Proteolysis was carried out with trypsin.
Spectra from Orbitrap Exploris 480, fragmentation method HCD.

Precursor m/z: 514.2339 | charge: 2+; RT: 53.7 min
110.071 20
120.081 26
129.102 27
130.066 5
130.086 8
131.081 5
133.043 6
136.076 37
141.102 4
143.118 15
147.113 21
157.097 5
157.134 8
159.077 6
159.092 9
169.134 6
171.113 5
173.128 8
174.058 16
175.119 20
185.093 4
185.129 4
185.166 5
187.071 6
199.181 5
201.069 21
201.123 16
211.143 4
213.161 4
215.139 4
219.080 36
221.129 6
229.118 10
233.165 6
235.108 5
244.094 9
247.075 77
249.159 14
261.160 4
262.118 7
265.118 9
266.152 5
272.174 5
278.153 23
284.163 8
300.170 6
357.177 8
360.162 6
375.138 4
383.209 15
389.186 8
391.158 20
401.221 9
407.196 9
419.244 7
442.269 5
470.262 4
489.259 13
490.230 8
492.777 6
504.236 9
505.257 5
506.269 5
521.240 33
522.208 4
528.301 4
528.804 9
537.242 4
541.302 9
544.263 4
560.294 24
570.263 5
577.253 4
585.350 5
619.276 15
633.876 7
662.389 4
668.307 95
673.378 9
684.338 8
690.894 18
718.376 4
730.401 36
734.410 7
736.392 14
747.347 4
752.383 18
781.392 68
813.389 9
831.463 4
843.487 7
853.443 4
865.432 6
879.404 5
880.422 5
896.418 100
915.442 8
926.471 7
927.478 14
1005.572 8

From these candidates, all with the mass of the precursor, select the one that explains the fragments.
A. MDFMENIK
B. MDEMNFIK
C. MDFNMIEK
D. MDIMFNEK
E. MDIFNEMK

Result: E, MDIFNEMK.

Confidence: 0.99
Assignments:
  120.081 Imm-F
  129.102 y1-H2O
  130.086 y1-NH3
  147.113 y1
  201.123 int. DI-CO
  219.080 a2
  229.118 int. DI
  233.165 int. IF-CO
  244.094 int. NE
  247.075 b2
  261.160 int. IF
  262.118 int. FN
  278.153 y2
  360.162 b3
  389.186 y3-H2O
  407.196 y3
  490.230 int. DIFN
  521.240 y4
  668.307 y5
  781.392 y6
  896.418 y7